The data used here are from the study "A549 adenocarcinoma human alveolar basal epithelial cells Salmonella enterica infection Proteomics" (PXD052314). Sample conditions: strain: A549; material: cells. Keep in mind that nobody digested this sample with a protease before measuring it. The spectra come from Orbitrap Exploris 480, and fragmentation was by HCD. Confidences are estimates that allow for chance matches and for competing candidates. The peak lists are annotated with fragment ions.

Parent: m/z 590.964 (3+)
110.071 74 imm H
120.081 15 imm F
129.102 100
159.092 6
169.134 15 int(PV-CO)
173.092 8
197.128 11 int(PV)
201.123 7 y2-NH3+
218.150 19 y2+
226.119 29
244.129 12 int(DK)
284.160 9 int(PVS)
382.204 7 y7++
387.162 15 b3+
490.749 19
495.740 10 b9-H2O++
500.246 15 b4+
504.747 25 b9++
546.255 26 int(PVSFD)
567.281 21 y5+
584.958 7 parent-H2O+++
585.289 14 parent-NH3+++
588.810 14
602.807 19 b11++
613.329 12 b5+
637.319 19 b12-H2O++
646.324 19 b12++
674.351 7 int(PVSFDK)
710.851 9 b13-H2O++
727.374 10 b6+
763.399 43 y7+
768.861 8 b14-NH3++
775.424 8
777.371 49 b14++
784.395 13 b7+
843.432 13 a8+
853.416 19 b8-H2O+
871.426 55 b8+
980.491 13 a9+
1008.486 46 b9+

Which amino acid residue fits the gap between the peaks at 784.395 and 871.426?
The separation is 87.031, consistent with serine (S) at residue mass 87.032.

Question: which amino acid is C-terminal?
A, alanine.

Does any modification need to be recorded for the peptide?
No.

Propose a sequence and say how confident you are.
* RDDILNGSHPVSFDKA: very high, 99%

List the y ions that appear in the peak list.
y2, y5 and y7.

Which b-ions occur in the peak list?
b3, b4, b5, b6, b7, b8, b9, b11, b12 and b14.

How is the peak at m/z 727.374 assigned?
What appears at m/z 727.374 is b6+, namely the first 6 residues (RDDILN), charge 1+.

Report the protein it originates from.
Talin-1 (TLN1, Q9Y490, Homo sapiens), residues 220 to 235.